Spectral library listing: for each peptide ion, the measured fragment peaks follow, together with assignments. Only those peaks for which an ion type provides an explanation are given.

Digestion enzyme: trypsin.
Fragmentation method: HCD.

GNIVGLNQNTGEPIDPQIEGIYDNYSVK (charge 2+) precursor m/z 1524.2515
216.097,25 [int. NT] | 226.118,100 [int. PQ] | 228.133,17 [int. NI] | 243.108,41 [int. NQ] | 246.179,24 [y2]
257.159,31 [a3] | 278.113,27 [int. NY] | 285.155,99 [b3] | 326.171,64 [int. PID] | 333.213,40 [y3]
339.202,66 [int. PQI] | 341.143,19 [int. DPQ] | 384.224,20 [b4] | 393.140,34 [int. YDN] | 424.216,19 [b5-NH3]
441.245,18 [b5] | 468.245,33 [int. PQIE] | 496.276,35 [y4] | 525.265,24 [int. PQIEG] | 537.303,17 [b6-NH3]
554.327,17 [b6] | 610.323,52 [y5] | 638.352,22 [int. PQIEGI] | 664.365,16 [int. PIDPQI] | 725.348,36 [y6]
888.408,60 [y7] | 1058.515,48 [y9] | 1187.559,20 [y10] | 1300.629,23 [y11] | 1508.729,19 [y13-NH3]
P(correct): 99%

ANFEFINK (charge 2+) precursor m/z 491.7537
84.045,10 [imm E-H2O] | 84.081,70 [imm K-NH3] | 86.097,75 [imm L/I] | 87.056,9 [imm N] | 102.055,10 [imm E]
120.081,100 [imm F] | 129.102,60 [y1-H2O] | 130.086,15 [y1-NH3] | 147.113,24 [y1] | 158.092,12 [a2]
169.061,35 [b2-NH3] | 186.087,40 [b2] | 228.134,6 [int. IN] | 243.146,6 [y2-H2O] | 244.129,21 [y2-NH3]
249.123,19 [int. FE-CO] | 261.156,65 [y2] | 277.118,44 [int. FE] | 374.240,12 [y3] | 424.187,11 [int. FEF]
521.309,15 [y4] | 650.352,7 [y5]
P(correct): 99%